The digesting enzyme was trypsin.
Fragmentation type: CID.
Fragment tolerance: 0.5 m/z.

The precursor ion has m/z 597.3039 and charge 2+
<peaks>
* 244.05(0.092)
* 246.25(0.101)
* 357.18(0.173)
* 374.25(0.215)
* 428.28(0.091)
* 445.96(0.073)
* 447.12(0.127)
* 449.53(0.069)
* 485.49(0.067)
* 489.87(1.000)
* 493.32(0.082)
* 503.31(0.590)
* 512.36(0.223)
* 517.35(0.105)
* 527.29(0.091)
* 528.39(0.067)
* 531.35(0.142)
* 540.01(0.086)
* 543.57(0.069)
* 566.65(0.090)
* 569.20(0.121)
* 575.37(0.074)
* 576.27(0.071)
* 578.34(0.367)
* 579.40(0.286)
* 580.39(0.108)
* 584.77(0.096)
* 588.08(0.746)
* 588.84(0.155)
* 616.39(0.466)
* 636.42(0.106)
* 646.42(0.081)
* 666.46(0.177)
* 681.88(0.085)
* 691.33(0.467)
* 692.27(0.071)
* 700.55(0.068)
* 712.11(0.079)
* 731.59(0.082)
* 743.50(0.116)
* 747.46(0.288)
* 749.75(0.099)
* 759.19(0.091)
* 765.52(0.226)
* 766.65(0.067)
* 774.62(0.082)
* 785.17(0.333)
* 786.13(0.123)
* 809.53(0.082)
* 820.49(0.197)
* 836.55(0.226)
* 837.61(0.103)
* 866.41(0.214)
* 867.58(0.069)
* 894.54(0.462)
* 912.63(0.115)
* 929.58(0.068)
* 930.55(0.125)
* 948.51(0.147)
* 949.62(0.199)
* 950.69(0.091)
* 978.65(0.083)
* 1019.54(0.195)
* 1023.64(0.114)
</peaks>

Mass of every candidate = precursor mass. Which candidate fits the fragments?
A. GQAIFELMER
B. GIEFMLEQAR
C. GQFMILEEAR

The answer is B. Count of matched b and y ions: 5 for A, 15 for B and 4 for C.

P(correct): 0.99
What each peak is:
y2: 246.25
y3: 374.25
y4: 503.31
y8(2+): 512.36
b5: 578.34
precursor-H2O(2+): 588.08
y5: 616.39
b6: 691.33
b6 M+1: 692.27
y6: 747.46
b7: 820.49
y7: 894.54
b8-H2O: 930.55
b8: 948.51
b9: 1019.54
y8: 1023.64